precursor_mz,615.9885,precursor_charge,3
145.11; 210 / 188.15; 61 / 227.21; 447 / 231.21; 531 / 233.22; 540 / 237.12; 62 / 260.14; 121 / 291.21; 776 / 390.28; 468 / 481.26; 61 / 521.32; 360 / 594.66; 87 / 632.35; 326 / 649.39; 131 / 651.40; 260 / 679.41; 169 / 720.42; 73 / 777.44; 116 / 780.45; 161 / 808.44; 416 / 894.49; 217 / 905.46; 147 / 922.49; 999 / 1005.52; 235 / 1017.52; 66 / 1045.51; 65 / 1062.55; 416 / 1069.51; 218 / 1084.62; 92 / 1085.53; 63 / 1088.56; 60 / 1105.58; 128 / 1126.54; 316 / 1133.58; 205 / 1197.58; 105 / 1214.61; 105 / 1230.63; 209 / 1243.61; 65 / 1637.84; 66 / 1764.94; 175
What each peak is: 291.21 [y1 +K[iTRAQ4plex]] | 390.28 [y2 +V] | 521.32 [y3 +M] | 649.39 [y4 +Q] | 720.42 [y5 +A] | 777.44 [y6 +G] | 260.14 [b1 +[iTRAQ4plex]-D] | 679.41 [b3 +K[iTRAQ4plex]F] | 808.44 [b4 +E] | 922.49 [b5 +N] | 1069.51 [b6 +M[Oxidation]] | 1126.54 [b7 +G] | 1197.58 [b8 +A] | 632.35 [y4-NH3] | 905.46 [b5-NH3] | 1005.52 [b6-CH4SO] | 1062.55 [b7-CH4SO] | 1133.58 [b8-CH4SO] | 651.40 [a3] | 780.45 [a4] | 894.49 [a5] | 594.66 [parent-CH4SO^3] | 145.11 [tag ion]
Candidate peptides: {"[iTRAQ4plex]-DK[iTRAQ4plex]FENM[Oxidation]GAQMVK[iTRAQ4plex]": 0.99}
Modifications: an iTRAQ 4-plex tag on the N-terminus, an iTRAQ 4-plex tag on K2, oxidation on M6 and an iTRAQ 4-plex tag on K12
Elemental formula: C71[13C]9H132N19[15N]3O23S2
Monoisotopic mass: 1844.9490 Da
Error: -2.9 ppm
Bonds covered: 10 of 11
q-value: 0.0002
Precursor neutral mass: 1844.944 Da
Stretches of unproven order: K2-F3

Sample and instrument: The sample is from Neisseria gonorrhoeae. Cells grown 20 h on GC agar, lysed in urea/SDS with sonication, reduced, alkylated, acetone-precipitated, trypsin-digested, iTRAQ 4plex labelled and pooled; high-pH RP fractionation into 12 fractions; nano-LC C18 on Q Exactive. Recorded for this sample: material: cells; medium: GC agar; time: 20 h growth; extract: whole-cell lysate, tryptic peptides; itraq channels: reference strain ATCC 49226 (114) and three cephalosporin-resistant clinical isolates (115, 116, 117). The peptides come from proteins digested with trypsin. The spectra were recorded on Q Exactive.